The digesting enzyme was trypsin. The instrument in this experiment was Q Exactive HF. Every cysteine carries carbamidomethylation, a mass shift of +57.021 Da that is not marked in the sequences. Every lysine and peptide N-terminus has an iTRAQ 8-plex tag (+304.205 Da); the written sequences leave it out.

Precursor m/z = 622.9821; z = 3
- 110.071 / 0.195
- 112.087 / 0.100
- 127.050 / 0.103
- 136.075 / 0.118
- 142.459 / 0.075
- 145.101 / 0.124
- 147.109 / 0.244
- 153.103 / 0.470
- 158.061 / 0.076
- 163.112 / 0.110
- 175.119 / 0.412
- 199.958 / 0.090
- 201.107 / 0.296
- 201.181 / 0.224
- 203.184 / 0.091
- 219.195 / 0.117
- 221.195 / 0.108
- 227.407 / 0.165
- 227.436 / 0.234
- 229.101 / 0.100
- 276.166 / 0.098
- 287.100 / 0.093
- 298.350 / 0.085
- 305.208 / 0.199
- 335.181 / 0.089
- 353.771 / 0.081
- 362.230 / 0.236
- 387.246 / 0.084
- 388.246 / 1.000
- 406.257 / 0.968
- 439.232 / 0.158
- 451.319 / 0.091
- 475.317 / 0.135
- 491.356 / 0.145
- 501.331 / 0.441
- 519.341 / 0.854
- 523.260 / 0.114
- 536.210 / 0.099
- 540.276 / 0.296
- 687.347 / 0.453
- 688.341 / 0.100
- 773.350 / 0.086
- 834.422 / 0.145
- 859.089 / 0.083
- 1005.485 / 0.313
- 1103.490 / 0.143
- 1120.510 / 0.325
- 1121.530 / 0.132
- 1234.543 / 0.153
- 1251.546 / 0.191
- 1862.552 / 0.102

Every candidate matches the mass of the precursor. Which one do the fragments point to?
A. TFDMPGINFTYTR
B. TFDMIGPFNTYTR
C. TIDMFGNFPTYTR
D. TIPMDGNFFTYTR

The peptide is TIPMDGNFFTYTR (D).

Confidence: 0.99
What each peak is: 112.087 [imm. R-NH3]; 136.075 [imm. Y]; 175.119 [y1]; 201.107 [internal-PM-CO]; 229.101 [internal-PM]; 276.166 [y2]; 287.100 [internal-DGN]; 406.257 [b1]; 439.232 [y3]; 491.356 [a2]; 501.331 [b2-H2O]; 519.341 [b2]; 523.260 [y4-NH3]; 540.276 [y4]; 687.347 [y5]; 834.422 [y6]; 1005.485 [y8]; 1103.490 [y9-NH3]; 1120.510 [y9]; 1234.543 [y10-NH3]; 1251.546 [y10]